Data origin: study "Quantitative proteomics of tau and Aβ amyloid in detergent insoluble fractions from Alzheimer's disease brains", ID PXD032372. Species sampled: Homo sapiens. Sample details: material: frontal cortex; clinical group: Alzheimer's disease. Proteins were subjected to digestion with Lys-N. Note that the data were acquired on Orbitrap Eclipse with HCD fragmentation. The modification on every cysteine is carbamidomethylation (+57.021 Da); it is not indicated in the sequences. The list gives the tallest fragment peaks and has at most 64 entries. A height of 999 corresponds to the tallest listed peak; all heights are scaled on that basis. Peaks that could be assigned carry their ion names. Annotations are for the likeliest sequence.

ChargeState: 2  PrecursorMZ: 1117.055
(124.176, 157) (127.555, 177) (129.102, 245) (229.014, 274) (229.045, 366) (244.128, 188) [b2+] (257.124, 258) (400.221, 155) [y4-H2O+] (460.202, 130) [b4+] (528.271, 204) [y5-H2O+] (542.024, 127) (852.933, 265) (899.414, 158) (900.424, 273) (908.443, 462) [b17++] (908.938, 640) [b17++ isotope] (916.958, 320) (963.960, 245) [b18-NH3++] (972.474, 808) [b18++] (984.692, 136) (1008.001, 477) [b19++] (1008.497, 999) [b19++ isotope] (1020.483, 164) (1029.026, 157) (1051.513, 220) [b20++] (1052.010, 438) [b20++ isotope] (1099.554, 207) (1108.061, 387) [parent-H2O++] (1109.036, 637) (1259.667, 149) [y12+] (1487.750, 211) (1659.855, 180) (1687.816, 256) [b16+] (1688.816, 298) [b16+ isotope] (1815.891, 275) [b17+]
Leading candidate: KDSETGENIRQAASSLQQASL (very likely)
Modifications: none | Elemental formula: C90H153N29O37 | Cleavages seen: 8 of 20 | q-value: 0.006 | Precursor neutral mass: 2232.095 Da